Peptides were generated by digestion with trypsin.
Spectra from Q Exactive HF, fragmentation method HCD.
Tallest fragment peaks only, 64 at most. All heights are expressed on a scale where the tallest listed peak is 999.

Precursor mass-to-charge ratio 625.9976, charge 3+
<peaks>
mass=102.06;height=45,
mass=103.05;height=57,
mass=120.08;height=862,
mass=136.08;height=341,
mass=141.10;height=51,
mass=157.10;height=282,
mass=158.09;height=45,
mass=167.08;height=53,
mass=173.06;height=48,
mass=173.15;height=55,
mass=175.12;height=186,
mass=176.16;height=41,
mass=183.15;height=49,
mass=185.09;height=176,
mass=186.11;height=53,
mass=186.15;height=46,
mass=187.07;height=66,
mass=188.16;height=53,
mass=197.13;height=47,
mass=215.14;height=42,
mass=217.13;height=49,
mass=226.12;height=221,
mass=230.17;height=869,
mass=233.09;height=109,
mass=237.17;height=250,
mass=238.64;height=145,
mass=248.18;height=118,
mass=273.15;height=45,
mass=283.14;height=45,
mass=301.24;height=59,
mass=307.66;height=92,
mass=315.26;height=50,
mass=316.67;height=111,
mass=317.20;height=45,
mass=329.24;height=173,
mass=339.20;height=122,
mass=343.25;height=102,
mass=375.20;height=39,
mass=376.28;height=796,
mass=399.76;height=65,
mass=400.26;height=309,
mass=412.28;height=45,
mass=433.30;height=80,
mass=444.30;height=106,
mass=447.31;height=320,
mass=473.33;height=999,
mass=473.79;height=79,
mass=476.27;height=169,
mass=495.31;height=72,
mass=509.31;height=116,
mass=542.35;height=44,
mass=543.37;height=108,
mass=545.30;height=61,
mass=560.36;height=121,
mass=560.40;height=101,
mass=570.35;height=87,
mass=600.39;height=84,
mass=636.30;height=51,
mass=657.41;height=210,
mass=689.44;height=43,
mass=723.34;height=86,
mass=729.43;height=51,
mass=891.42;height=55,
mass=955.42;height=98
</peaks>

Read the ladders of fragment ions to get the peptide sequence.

Precursor m/z 625.9976, charge 3+, neutral mass 1874.971 Da.

y fragments, read from the C-terminus, starting with one water and one proton (19.018):
y1 376.28: +357.26 = K(+229.16)
y2 473.33: +97.05 = P
y3 560.36: +87.03 = S
y4 657.41: +97.05 = P
From the last y ion to the intact peptide (MH+): 1218.57 = a gap of unknown composition

b series, read from the N-terminus, starting from a proton (1.007):
b1 329.24: +328.23 = V with the terminal +229.16
b2 476.27: +147.03 = M(+15.99)
b3 636.30: +160.03 = C(+57.02)
b4 723.34: +87.04 = S

Joining the ladders at b 723.34 and y 657.41: 496.24 = a gap of unknown composition

So far the sequence reads [+229.1629]-VM[+15.9949]C[+57.0215]S(496.24 Da)PSPK[+229.1629], with masses in place of the unread parts.

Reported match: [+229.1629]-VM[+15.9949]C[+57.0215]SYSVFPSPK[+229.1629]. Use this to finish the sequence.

- YSVF: calculated 496.232, observed 496.24
Peptide mass: 1874.968 Da (calculated).

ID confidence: 0.99
Ion assignments:
376.28: y1
473.33: y2
237.17: y2++
560.36: y3
657.41: y4
329.24: b1
476.27: b2
636.30: b3
723.34: b4
542.35: y3-H2O
412.28: b2-CH4SO
955.42: b6-H2O
301.24: a1
157.10: PS-CO internal
167.08: PS-H2O internal
185.09: PS internal
120.08: imm F
136.08: imm Y
230.17: whole tag